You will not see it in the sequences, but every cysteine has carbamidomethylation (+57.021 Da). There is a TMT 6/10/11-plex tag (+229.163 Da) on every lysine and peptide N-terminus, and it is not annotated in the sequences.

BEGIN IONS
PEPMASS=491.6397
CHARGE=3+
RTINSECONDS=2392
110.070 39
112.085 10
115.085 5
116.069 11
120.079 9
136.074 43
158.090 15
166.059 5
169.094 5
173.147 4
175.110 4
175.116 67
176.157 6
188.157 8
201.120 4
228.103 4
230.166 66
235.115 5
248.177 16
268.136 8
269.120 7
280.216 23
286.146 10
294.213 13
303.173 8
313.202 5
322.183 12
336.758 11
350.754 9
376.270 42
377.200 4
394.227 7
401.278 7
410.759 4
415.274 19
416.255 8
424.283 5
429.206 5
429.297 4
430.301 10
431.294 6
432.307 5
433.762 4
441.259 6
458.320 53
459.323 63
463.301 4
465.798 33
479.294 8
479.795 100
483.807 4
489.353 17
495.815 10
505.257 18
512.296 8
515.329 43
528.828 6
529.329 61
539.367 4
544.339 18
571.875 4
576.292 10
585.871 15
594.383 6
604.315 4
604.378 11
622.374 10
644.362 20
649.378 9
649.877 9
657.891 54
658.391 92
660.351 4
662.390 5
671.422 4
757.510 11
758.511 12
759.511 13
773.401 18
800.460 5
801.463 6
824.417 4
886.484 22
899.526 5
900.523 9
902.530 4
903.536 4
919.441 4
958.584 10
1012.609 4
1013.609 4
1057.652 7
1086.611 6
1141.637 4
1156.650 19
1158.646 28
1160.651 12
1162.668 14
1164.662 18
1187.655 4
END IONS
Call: KIEEVIQR (0.99)
Precursor mass error: -10.5 ppm
Protein: Aldehyde dehydrogenase X, mitochondrial (Aldh1b1, Q9CZS1)
Residues: 431-438
Organism: Mus musculus
Neutral mass: 1471.897 Da
Stretches of unproven order: none
Annotation:
  112.085 immonium R-NH3
  158.090 y1-NH3
  175.116 y1
  230.166 cleaved tag
  286.146 y2-NH3
  294.213 b1^2+
  303.173 y2
  350.754 b2^2+
  415.274 b3^2+
  416.255 y3
  479.795 b4^2+
  529.329 b5^2+
  585.871 b6^2+
  644.362 y5
  773.401 y6
  886.484 y7
  958.584 b4
  1057.652 b5

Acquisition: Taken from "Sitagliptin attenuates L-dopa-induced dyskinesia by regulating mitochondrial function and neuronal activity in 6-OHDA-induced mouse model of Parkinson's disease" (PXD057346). Organism: Mus musculus. Conditions of this sample: run type: fraction series; material: striatum; mixed conditions: vehicle + L-dopa and sitagliptin + L-dopa; fraction: fraction 01. Protease: trypsin. The spectra come from Orbitrap Exploris 240, and fragmentation was by HCD.